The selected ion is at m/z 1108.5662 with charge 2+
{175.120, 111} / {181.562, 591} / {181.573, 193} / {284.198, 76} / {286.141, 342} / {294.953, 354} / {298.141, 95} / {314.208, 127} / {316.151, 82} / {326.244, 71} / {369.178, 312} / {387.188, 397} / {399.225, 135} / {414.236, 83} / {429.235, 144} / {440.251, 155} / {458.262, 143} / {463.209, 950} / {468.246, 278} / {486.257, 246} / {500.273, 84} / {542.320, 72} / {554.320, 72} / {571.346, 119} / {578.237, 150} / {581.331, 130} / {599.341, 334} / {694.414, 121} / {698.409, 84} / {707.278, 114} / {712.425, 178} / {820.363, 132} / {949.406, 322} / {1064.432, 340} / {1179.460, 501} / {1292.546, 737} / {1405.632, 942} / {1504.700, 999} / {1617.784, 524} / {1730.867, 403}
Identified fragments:
175.120  y1
286.141  b2
298.141  internal-DTV-H2O
314.208  internal-TVL
316.151  internal-DTV
326.244  internal-VLI
369.178  b3-H2O
387.188  b3
429.235  internal-DTVL
458.262  a4
463.209  y4
468.246  b4-H2O
486.257  b4
571.346  a5
578.237  y5
581.331  b5-H2O
599.341  b5
694.414  b6-H2O
707.278  y6
712.425  b6
820.363  y7
949.406  y8
1064.432  y9
1179.460  y10
1292.546  y11
1405.632  y12
1504.700  y13
1617.784  y14
1730.867  y15
Leading candidate: K[Acetyl]DTVLIVLIDDELEDGAC[Carbamidomethyl]R
ID confidence: very strong
Lower-ranked matches: none close
Formula: C94H158N24O35S
Error: +6.1 ppm
Protein: Cell division control protein 48 (CDC48, P25694)
Precursor neutral mass: 2215.118 Da
Order taken from the database: K1-D2, G16-C18

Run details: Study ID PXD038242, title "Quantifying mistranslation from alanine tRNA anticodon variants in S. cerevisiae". Species: Saccharomyces cerevisiae. Sample conditions: material: cells; medium: medium lacking leucine and uracil. Cleavage enzyme: trypsin. Acquired on Orbitrap Eclipse with HCD.